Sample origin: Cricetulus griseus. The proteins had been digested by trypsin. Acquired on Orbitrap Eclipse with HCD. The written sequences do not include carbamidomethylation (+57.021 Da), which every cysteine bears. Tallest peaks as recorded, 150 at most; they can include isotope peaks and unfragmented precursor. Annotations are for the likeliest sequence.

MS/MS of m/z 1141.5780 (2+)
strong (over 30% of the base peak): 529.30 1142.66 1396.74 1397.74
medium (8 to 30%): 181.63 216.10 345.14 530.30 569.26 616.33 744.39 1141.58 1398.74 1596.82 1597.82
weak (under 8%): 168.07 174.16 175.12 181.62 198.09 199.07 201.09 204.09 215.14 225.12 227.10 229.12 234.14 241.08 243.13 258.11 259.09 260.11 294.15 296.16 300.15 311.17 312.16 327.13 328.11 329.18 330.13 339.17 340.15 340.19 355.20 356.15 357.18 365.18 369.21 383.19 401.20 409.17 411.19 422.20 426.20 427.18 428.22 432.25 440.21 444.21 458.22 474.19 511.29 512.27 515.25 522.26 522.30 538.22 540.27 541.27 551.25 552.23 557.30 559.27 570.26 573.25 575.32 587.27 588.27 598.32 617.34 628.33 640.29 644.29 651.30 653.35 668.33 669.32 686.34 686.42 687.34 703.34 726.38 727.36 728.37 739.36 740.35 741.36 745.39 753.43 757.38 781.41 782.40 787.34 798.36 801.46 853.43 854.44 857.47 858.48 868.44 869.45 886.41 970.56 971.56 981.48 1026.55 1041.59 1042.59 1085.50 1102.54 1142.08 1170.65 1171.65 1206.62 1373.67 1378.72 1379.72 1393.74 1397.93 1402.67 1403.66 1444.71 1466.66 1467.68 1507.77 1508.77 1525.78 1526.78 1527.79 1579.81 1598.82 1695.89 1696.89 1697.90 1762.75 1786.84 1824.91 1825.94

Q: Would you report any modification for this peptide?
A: No, nothing to report.

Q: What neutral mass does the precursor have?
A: Result 2281.141 Da; calc: (m/z − 1.00728) × 2.

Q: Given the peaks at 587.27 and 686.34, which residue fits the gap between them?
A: That is a gap of 99.07, so it matches valine (V) (residue mass 99.07).

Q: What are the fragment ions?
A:
mz,ion
234.14,y2 +SK
432.25,y4 +PT
529.30,y5 +P
616.33,y6 +S
744.39,y7 +Q
857.47,y8 +I
970.56,y9 +L
1041.59,y10 +A
1396.74,y13 +PEE
1525.78,y14 +E
1596.82,y15 +A
1695.89,y16 +V
1824.91,y17 +E
243.13,b2 +EL
458.22,b4 +SQ
587.27,b5 +E
686.34,b6 +V
757.38,b7 +A
886.41,b8 +E
511.29,y5-H2O
512.27,y5-NH3
598.32,y6-H2O
726.38,y7-H2O
727.36,y7-NH3
1378.72,y13-H2O
1507.77,y14-H2O
225.12,b2-H2O
312.16,b3-H2O
440.21,b4-H2O
569.26,b5-H2O
668.33,b6-H2O
669.32,b6-NH3
739.36,b7-H2O
740.35,b7-NH3
215.14,a2
559.27,a5
198.09,internal-SQ-H2O
201.09,internal-AE
216.10,internal-SQ
227.10,internal-EP
229.12,internal-EV
241.08,internal-EE-H2O
258.11,internal-QE
259.09,internal-EE
296.16,internal-PPT
300.15,internal-EVA
311.17,internal-LSQ-H2O
327.13,internal-SQE-H2O
329.18,internal-LSQ
330.13,internal-EEA
339.17,internal-QEV-H2O
345.14,internal-SQE
356.15,internal-EPE
357.18,internal-QEV
383.19,internal-SPPT
427.18,internal-AEPE
428.22,internal-QEVA
444.21,internal-SQEV
540.27,internal-PEEAL
653.35,internal-PEEALI
530.30,y5 isotope
570.26,b5-H2O isotope
588.27,b5 isotope
617.34,y6 isotope
687.34,b6 isotope
728.37,y7-NH3 isotope
741.36,b7-NH3 isotope
745.39,y7 isotope
858.48,y8 isotope
971.56,y9 isotope
1042.59,y10 isotope
1379.72,y13-H2O isotope
1397.74,y13 isotope
1398.74,y13 2nd isotope
1508.77,y14-H2O isotope
1526.78,y14 isotope
1527.79,y14 2nd isotope
1597.82,y15 isotope
1598.82,y15 2nd isotope
1696.89,y16 isotope
1697.90,y16 2nd isotope

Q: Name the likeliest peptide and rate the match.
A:
* ELSQEVAEPEEALIQSPPTSK [99%]

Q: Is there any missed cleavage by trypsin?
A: No, none.